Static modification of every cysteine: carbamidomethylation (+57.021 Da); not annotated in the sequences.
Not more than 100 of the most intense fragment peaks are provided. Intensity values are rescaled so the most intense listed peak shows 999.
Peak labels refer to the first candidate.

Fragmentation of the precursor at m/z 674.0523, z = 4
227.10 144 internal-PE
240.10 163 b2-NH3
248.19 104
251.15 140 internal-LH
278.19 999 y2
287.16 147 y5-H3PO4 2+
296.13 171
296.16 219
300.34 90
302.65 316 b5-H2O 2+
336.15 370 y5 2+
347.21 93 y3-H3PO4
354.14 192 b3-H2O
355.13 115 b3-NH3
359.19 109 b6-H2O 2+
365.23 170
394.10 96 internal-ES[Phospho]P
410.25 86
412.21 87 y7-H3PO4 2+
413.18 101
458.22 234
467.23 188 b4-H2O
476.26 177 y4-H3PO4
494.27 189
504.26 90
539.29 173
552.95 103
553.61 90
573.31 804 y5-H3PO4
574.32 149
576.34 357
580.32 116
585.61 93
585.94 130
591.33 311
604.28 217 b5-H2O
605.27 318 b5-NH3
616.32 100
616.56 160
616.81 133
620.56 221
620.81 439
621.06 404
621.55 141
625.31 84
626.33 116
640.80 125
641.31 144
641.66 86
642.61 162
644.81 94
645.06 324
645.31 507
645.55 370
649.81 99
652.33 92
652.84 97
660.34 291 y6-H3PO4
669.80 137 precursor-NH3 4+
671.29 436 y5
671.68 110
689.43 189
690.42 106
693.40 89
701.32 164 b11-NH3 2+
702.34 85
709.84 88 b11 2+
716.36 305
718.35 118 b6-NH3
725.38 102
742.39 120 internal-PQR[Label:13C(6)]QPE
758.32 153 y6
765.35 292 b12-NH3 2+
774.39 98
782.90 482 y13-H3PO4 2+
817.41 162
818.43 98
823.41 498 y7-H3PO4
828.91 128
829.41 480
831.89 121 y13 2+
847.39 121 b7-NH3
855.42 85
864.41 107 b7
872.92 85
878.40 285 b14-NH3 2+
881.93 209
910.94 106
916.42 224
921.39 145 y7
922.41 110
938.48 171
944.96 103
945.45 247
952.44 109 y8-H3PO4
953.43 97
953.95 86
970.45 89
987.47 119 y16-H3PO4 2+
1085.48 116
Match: QQDLHLES[Phospho]PQR[Label:13C(6)]QPEYSPES[Phospho]PR[Label:13C(6)] [0.60] / QQDLHLES[Phospho]PQR[Label:13C(6)]QPEYS[Phospho]PESPR[Label:13C(6)] [0.35]
Protein match: Coiled-coil domain-containing protein 86 (CCDC86, Q9H6F5); Location: 95-115; Organism: Homo sapiens

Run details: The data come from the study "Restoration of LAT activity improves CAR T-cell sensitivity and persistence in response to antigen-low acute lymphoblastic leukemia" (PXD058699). Sampled organism(s): Homo sapiens. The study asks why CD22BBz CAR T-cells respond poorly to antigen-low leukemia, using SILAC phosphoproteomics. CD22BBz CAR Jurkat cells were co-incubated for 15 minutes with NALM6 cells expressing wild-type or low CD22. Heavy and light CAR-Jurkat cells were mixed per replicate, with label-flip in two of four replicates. Experimental condition: strain: Jurkat (CD22BBz CAR clone) co-incubated with NALM6; material: cells; time: 15 min co-incubation; extract: phosphopeptides (TiO2 and Fe-NTA enrichment); fraction: high pH fraction 11. The digesting enzyme was trypsin. The instrument in this experiment was Q Exactive HF-X; ions were fragmented by HCD.